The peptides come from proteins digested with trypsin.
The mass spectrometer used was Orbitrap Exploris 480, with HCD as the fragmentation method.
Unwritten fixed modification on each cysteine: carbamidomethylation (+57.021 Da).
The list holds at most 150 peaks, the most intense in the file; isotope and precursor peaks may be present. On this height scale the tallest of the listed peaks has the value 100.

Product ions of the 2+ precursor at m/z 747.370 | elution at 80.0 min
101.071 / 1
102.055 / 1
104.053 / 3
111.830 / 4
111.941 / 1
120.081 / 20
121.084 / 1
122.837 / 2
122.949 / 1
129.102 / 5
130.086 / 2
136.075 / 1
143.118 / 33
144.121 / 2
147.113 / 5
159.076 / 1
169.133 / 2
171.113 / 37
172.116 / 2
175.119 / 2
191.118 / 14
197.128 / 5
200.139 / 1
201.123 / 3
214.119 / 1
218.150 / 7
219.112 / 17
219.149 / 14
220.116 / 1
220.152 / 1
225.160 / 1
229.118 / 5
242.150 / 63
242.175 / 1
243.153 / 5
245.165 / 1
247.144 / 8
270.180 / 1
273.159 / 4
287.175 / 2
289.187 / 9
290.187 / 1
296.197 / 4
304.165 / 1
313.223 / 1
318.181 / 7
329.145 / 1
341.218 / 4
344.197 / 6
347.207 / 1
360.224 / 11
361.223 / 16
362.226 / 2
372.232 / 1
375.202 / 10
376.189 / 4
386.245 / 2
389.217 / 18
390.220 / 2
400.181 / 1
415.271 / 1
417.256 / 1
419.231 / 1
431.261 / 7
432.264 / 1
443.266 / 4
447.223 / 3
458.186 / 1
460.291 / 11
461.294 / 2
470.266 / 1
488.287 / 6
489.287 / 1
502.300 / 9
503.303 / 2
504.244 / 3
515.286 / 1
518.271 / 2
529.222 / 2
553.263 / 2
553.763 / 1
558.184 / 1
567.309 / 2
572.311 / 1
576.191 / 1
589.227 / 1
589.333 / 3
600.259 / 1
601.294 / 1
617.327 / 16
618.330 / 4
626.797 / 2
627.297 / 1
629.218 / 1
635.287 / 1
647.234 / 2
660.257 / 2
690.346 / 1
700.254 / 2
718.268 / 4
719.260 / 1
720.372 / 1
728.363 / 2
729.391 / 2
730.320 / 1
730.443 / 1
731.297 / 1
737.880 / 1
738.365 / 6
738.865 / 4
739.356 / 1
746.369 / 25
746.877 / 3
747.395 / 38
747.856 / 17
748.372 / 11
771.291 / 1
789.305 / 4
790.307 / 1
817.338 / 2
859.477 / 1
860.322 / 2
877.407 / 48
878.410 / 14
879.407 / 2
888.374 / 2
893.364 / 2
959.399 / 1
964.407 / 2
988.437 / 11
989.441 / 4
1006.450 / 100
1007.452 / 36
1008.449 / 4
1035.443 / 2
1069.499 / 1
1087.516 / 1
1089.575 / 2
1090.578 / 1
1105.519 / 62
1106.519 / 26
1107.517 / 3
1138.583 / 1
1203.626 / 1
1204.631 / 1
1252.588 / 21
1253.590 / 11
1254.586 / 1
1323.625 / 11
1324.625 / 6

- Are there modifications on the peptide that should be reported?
  No, there is none to report.

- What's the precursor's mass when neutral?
  First m/z − 1.00728, then × 2: 1492.725 Da.

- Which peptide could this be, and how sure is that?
  GIAFVEMEDAAAAAK
Conf.: 99%

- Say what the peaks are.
  147.113 → y1
218.150 → y2
289.187 → y3
360.224 → y4
431.261 → y5
502.300 → y6
1006.450 → y10
1105.519 → y11
553.263 → y11²⁺
1252.588 → y12
626.797 → y12²⁺
1323.625 → y13
171.113 → b2
242.150 → b3
389.217 → b4
488.287 → b5
617.327 → b6
877.407 → b8
129.102 → y1-H2O
130.086 → y1-NH3
200.139 → y2-H2O
201.123 → y2-NH3
728.363 → y8-H2O
988.437 → y10-H2O
1087.516 → y11-H2O
143.118 → a2
361.223 → a4
460.291 → a5
589.333 → a6
738.365 → precursor-H2O²⁺
191.118 → internal-AF-CO
214.119 → internal-AAA
219.112 → internal-AF
219.149 → internal-FV-CO
229.118 → internal-VE
247.144 → internal-FV
318.181 → internal-AFV
329.145 → internal-DAAA
376.189 → internal-FVE
447.223 → internal-AFVE
102.055 → immonium E
104.053 → immonium M
120.081 → immonium F
121.084 → immonium F isotope
144.121 → a2 isotope
172.116 → b2 isotope
220.116 → internal-AF isotope
220.152 → internal-FV-CO isotope
243.153 → b3 isotope
290.187 → y3 isotope
362.226 → a4 isotope
390.220 → b4 isotope
432.264 → y5 isotope
461.294 → a5 isotope
489.287 → b5 isotope
503.303 → y6 isotope
553.763 → y11²⁺ isotope
618.330 → b6 isotope
627.297 → y12²⁺ isotope
738.865 → precursor-H2O²⁺ isotope
878.410 → b8 isotope
879.407 → b8 2nd isotope
989.441 → y10-H2O isotope
1007.452 → y10 isotope
1008.449 → y10 2nd isotope
1106.519 → y11 isotope
1107.517 → y11 2nd isotope
1253.590 → y12 isotope
1254.586 → y12 2nd isotope
1324.625 → y13 isotope

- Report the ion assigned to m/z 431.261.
  m/z 431.261, ion y5, the last 5 residues (AAAAK), charge 1+.

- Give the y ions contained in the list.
  y1, y2, y3, y4, y5, y6, y10, y11, y12 and y13.

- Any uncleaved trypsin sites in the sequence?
  No, none.

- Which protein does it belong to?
  RNA-binding protein (DWX27_21715, A0AAQ0LKS0, Bacteroides intestinalis), residues 43 to 57; it is shared, with other genes numbering 1.